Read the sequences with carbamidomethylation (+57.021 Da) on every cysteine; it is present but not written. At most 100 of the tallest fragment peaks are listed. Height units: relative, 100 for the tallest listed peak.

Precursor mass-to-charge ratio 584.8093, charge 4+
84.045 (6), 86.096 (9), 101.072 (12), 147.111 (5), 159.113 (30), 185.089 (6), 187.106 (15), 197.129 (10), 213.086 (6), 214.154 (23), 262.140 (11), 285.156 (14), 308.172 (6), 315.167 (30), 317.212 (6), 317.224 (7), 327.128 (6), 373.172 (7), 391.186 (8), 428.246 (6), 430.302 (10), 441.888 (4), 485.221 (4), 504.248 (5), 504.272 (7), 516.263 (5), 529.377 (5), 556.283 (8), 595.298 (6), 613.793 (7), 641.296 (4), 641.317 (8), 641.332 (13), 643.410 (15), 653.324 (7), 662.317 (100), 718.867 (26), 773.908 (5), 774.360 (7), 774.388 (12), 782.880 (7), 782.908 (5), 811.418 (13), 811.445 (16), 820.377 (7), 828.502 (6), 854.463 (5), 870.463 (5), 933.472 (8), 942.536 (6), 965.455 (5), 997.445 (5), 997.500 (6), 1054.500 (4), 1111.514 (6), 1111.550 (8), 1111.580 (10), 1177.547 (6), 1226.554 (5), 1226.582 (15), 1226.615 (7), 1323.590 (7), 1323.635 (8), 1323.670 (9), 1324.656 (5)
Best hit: NGLLTEHNICEINGQNVIGLK (99%)
Mods: only the fixed ones
Precursor error: +5.4 ppm
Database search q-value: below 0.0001
Protein: Syntenin-1 (SDCBP, O00560)
Location: 230-250
Protein's organism: Homo sapiens
Order not fixed by the main ion series: G2-L3, L4-E11, G14-Q15, G19-L20
Peak identities:
147.111 → y1
317.224 → y3
159.113 → y3(2+)
430.302 → y4
529.377 → y5
643.410 → y6
828.502 → y8
942.536 → y9
1111.580 → y20(2+)
285.156 → b3
641.296 → b11(2+)
774.360 → b14-18(2+)
84.045 → imm. E-18
86.096 → imm. L/I
101.072 → imm. Q

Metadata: Source organism: Homo sapiens. The protein sample was treated with trypsin for digestion. Spectrometer: TripleTOF 5600.